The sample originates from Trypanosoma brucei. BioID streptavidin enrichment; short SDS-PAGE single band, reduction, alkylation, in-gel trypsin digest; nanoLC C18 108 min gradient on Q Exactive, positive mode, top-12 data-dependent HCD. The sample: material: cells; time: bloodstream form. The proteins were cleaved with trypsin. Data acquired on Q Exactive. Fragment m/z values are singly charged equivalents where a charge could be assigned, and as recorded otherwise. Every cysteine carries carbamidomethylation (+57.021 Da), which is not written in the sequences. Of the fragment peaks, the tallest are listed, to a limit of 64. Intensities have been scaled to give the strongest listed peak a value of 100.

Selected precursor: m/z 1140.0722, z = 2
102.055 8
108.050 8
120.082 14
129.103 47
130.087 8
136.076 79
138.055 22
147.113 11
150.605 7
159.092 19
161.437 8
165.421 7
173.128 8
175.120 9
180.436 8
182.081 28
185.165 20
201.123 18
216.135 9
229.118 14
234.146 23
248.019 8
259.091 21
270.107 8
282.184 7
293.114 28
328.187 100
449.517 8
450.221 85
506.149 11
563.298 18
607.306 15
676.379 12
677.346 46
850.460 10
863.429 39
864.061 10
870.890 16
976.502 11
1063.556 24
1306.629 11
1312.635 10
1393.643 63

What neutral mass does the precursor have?
Result 2278.130 Da; calc: (m/z − 1.00728) × 2.

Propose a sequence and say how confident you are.
VLDLSGTSISNESLWNISESK, 0.99

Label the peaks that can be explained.
328.187: b(3), 450.221: y(4), 1393.643: y(12), 129.103: y(1)-H2O, 677.346: y(6), 863.429: y(7), 1063.556: y(9), 234.146: y(2), 185.165: a(2), 159.092: W immonium, 201.123: internal-LS, 563.298: y(5), 229.118: internal-LD, 976.502: y(8), 1306.629: y(11), 147.113: y(1), 216.135: y(2)-H2O, 130.087: y(1)-NH3, 173.128: internal-LS-CO, 102.055: E immonium

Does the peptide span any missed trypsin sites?
There are none.

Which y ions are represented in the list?
y1, y2, y4, y5, y6, y7, y8, y9, y11 and y12.

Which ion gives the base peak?
m/z 328.187 is identified as b(3), representing the first 3 residues (VLD), charge 1+.

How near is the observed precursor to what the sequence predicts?
The calculated m/z comes out at 1140.0737, for an error of -1.3 ppm.